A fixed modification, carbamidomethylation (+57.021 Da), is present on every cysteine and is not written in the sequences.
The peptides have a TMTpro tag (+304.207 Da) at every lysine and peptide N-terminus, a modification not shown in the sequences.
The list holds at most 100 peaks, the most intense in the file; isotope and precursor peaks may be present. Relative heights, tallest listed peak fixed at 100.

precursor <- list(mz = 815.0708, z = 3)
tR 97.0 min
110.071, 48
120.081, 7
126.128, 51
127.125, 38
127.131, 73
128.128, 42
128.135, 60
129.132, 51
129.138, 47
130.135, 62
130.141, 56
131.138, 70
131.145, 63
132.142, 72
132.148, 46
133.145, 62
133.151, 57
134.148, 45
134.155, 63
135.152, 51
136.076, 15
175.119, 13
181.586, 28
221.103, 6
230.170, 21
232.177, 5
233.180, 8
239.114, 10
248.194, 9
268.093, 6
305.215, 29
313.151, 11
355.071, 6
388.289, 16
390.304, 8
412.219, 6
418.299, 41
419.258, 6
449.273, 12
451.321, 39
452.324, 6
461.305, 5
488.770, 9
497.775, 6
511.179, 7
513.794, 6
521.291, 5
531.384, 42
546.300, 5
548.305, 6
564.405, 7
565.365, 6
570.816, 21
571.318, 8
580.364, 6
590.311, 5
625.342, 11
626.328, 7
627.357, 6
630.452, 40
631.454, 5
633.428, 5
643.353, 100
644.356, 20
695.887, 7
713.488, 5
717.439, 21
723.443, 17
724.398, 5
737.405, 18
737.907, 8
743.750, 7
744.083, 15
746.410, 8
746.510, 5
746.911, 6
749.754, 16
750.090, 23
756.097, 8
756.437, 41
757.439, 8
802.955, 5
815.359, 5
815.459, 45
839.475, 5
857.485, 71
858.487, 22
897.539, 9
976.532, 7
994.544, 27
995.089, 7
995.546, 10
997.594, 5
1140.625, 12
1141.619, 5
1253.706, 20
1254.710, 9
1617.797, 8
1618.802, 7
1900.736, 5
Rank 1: IIVT[Phospho]S[Phospho]DENLHTLPSGAVGR, 99%
Modifications: phosphorylation on T4 and phosphorylation on S5
Elemental formula: C93[13C]7H170N26[15N]2O38P2
Monoisotopic mass: 2442.1882 Da
Error: +1.0 ppm
Protein match: Rhomboid-like protease (PF3D7_0506900, Q8I433)
Precursor neutral mass: 2442.191 Da
What each peak is: [(110.071, "immonium H"), (126.128, "tag reporter"), (127.125, "tag reporter"), (127.131, "tag reporter"), (128.128, "tag reporter"), (128.135, "tag reporter"), (129.132, "tag reporter"), (129.138, "tag reporter"), (130.135, "tag reporter"), (130.141, "tag reporter"), (131.138, "tag reporter"), (131.145, "tag reporter"), (132.142, "tag reporter"), (132.148, "tag reporter"), (133.145, "tag reporter"), (133.151, "tag reporter"), (134.148, "tag reporter"), (134.155, "tag reporter"), (135.152, "tag reporter"), (175.119, "y1"), (221.103, "internal HT-18"), (239.114, "internal HT"), (305.215, "intact tag"), (313.151, "internal PSGA"), (390.304, "a1"), (412.219, "internal PSGAV"), (418.299, "b1"), (488.770, "y10-18^2"), (497.775, "y10^2"), (531.384, "b2"), (546.300, "y6"), (625.342, "y7-18"), (626.328, "y7-17"), (630.452, "b3"), (631.454, "b3 M+1"), (643.353, "y7"), (644.356, "y7 M+1"), (713.488, "b4-98"), (756.437, "y8"), (757.439, "y8 M+1"), (839.475, "y9-18"), (857.485, "y9"), (858.487, "y9 M+1"), (976.532, "y10-18"), (994.544, "y10"), (995.546, "y10 M+1")]

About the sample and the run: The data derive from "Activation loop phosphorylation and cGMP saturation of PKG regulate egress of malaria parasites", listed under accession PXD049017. Sample origin: Plasmodium falciparum 3D7. Experimental condition: strain: 3D7; material: schizonts; treatment: compound 2 for 2 h then washout for 15 min; extract: phosphopeptides (SMOAC TiO2 and Fe-NTA), high pH reversed-phase fraction; tmt mix: PKG-GFP control, pkg T695A and pkg T695E lines (rapamycin treated), 3 biological x 2 technical replicates; fraction: 4. Protease: trypsin. The instrument in this experiment was Orbitrap Eclipse; ions were fragmented by HCD.